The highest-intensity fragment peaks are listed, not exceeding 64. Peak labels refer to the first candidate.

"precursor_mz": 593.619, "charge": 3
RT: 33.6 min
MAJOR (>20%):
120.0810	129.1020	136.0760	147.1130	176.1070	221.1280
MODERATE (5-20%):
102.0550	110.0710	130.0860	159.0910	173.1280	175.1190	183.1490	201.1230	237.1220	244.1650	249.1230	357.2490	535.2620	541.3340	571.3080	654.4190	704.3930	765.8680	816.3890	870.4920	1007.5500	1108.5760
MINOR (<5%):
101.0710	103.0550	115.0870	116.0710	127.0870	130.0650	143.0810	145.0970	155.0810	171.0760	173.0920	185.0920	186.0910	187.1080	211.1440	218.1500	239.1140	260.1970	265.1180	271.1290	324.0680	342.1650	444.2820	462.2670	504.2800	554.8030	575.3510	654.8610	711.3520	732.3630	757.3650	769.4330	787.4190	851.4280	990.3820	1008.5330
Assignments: 147.1130 is y1, 260.1970 is y2, 357.2490 is y3, 444.2820 is y4, 541.3340 is y5, 654.4190 is y6, 870.4920 is y8, 1007.5500 is y9, 504.2800 is y9²⁺, 554.8030 is y10²⁺, 654.8610 is y12²⁺, 765.8680 is y13²⁺, 816.3890 is y14²⁺, 249.1230 is b2, 129.1020 is y1-H2O, 130.0860 is y1-NH3, 221.1280 is a2, 173.1280 is int(TV-CO), 183.1490 is int(LP-CO), 185.0920 is int(PS), 201.1230 is int(TV), 211.1440 is int(LP), 239.1140 is int(TH), 324.0680 is int(TC[Cysteinyl]), 110.0710 is immonium H, 120.0810 is immonium F
Best hit: FTC[Cysteinyl]TVTHTDLPSPLK
Est. probability: 0.90
Monoisotopic mass: 1777.8379 Da
Backbone bonds with an ion: 12 of 14
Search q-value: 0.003
Precursor neutral mass: 1777.835 Da
Residues the ladder does not order: T4-V5, T8-D9

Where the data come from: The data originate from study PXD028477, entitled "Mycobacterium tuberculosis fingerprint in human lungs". Organisms in this study: Homo sapiens and Mycobacterium tuberculosis H37Rv. EBC lyophilised; 35 µg protein in 5% SDS, TCEP/chloroacetamide, S-Trap trypsin digestion; nanoLC C18 50 cm, 60 min gradient, Q Exactive HF-X DDA top12 HCD; Mascot search against human and M. tuberculosis H37Rv. Sample conditions: material: exhaled breath condensate; extract: total protein, trypsin digest. Proteins were digested with trypsin. The instrument in this experiment was Q Exactive HF-X.